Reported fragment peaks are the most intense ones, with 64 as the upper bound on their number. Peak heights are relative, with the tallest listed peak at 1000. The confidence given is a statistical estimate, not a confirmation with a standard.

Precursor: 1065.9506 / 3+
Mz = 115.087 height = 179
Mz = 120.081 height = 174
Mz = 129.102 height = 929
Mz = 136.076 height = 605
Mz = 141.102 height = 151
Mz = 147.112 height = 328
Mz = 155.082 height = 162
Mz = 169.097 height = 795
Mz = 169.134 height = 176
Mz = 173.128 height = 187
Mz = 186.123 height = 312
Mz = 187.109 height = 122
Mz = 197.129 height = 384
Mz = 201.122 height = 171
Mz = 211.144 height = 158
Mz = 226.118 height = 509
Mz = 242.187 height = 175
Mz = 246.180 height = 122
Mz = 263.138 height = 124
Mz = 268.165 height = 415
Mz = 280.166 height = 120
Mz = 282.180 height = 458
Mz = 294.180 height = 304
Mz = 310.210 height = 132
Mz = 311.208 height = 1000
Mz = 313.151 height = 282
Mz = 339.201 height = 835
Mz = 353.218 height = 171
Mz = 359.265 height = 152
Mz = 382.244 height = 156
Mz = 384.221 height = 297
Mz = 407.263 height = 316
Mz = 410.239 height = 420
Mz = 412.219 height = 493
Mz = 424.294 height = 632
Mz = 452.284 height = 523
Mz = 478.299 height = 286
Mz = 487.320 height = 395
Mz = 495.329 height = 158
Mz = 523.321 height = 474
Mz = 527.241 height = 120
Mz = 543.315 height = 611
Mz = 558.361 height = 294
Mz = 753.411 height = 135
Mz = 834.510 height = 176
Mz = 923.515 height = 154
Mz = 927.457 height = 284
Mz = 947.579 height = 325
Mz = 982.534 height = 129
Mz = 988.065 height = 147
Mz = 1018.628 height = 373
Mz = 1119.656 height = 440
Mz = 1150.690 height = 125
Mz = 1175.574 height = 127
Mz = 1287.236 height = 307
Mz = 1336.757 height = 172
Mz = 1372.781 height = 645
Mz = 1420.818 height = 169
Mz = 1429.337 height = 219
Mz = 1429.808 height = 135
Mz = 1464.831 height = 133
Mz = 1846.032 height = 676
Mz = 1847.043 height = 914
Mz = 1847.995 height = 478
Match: LGPALATGN(+0.98)TIVLKPAEQTSLTALYIAQLVK (prob. 65%) or LGPALATGNTIVLKPAEQTSLTALYIAQLVK selected as M+1 (prob. 30%)
Measured neutral mass: 3194.830 Da
Peak annotations (best match):
311.208  a4
129.102  y1-H2O
1847.043  y17 iso1
339.201  b4
1846.032  y17
1372.781  y26 2+
136.076  immonium Y
452.284  b5
226.118  int GPA
523.321  b6
282.180  int PAL
1119.656  y10
268.165  b3
487.320  y4
1018.628  y9
147.112  y1
947.579  y8
558.361  y5
1429.337  y27 2+
834.510  y7
353.218  int PALA
1420.818  y13
495.329  a6
923.515  y17 2+
359.265  y3
1464.831  y28 2+
982.534  b20 2+
246.180  y2
527.241  int PAEQT

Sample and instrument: Species of origin: Drosophila melanogaster. Protease for the digest: trypsin. Instrument: Q Exactive (fragmentation by HCD).